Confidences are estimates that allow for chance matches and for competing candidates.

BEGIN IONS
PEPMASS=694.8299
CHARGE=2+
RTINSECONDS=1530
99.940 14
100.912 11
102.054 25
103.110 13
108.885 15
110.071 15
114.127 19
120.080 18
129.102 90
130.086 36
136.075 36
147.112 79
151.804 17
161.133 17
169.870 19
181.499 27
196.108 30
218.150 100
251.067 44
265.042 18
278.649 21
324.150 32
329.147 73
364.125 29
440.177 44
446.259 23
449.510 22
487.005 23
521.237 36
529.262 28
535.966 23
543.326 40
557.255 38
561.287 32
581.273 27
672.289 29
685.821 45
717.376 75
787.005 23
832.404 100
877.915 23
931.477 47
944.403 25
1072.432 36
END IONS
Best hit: [Formyl]-KGDEVDGVDEVAK (confidence 80%)
Peak annotations: 102.054 immonium E, 129.102 a(1), 130.086 y(1)-NH3, 147.112 y(1), 196.108 b(2)-H2O, 218.150 y(2), 329.147 b(3), 440.177 b(4)-H2O, 446.259 y(4), 529.262 a(5), 557.255 b(5), 561.287 y(5), 685.821 precursor-H2O²⁺, 717.376 y(7), 832.404 y(8), 931.477 y(9), 1072.432 b(10)

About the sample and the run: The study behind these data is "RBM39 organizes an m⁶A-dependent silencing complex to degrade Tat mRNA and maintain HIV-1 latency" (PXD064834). The sample originates from Homo sapiens. Experimental condition: strain: J-Lat 10.6 (latently HIV-1-infected Jurkat); material: cell lysate; extract: RNA pull-down eluate. Proteins were subjected to digestion with trypsin. Fragmentation: HCD; instrument: Orbitrap Fusion Lumos.